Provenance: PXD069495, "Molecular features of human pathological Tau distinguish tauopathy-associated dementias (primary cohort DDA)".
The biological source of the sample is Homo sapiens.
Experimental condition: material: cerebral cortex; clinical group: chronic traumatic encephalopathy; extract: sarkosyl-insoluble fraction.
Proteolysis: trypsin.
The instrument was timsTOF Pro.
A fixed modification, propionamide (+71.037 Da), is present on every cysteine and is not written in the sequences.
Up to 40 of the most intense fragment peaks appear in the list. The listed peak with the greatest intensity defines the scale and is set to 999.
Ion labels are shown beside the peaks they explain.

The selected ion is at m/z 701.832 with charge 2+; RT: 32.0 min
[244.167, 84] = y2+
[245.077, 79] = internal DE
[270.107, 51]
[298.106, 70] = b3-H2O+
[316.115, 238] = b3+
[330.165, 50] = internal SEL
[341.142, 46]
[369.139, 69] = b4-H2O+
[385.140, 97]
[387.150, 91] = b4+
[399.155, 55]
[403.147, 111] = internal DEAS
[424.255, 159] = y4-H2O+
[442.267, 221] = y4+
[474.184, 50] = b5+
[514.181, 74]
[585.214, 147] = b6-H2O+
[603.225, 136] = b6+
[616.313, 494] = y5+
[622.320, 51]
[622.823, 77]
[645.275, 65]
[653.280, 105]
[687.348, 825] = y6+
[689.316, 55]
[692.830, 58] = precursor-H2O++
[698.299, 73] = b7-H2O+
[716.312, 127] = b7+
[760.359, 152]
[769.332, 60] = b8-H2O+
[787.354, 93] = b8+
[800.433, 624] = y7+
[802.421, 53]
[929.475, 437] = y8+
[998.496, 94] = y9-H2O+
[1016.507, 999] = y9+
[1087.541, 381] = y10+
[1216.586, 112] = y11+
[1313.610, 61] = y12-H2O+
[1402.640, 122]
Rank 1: ADEASELACPTPK
Match probability: 0.99
Close rivals: none
Monoisotopic mass: 1401.6446 Da; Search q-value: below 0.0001; Protein's organism: Homo sapiens; Order not shown by the fragments: A1-D2, P10-T11, P12-K13